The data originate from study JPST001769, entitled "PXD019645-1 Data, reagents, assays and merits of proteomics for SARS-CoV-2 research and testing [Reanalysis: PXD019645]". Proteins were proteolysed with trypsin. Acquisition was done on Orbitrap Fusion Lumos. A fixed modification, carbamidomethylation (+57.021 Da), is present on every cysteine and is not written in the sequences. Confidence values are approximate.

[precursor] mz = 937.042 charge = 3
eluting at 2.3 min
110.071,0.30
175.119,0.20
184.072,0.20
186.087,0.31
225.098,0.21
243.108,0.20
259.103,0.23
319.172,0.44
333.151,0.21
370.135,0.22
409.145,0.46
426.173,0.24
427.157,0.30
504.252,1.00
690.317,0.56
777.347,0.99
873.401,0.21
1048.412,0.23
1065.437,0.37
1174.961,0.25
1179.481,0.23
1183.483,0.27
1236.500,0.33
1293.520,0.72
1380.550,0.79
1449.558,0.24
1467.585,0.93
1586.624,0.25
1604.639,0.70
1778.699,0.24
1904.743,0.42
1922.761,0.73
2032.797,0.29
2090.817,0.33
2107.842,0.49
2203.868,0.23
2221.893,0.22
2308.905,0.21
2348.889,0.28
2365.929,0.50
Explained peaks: 175.119 [y1]; 319.172 [y3]; 504.252 [y5]; 690.317 [y7]; 777.347 [y8]; 1065.437 [y10]; 1179.481 [y11]; 1236.500 [y12]; 1293.520 [y13]; 1380.550 [y14]; 1467.585 [y15]; 1604.639 [y16]; 1778.699 [y18]; 1922.761 [y20]; 2107.842 [y22]; 2221.893 [y23]; 2308.905 [y24]; 2365.929 [y25]; 1183.483 [y25++]; 259.103 [b4]; 1048.412 [y10-NH3]; 1586.624 [y16-H2O]; 1904.743 [y20-H2O]; 2090.817 [y22-NH3]; 2203.868 [y23-H2O]; 1174.961 [y25-NH3++]; 184.072 [b3-H2O]; 426.173 [b6-H2O]; 427.157 [b6-NH3]; 186.087 [int(GQ)]; 225.098 [int(SH)]; 243.108 [int(NQ)]; 110.071 [imm(H)]
Possible sequences:
- GSGGGQGSNGQGSSSHSSGGNQCSGEGQGSR, probability 0.99
Modified residues: only the fixed ones
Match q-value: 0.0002
Measured neutral mass: 2808.104 Da
Residues the ladder does not order: G1-G4, G5-Q6, G10-Q11, G12-S13, Q22-C23, G25-E26, G27-Q28, G29-S30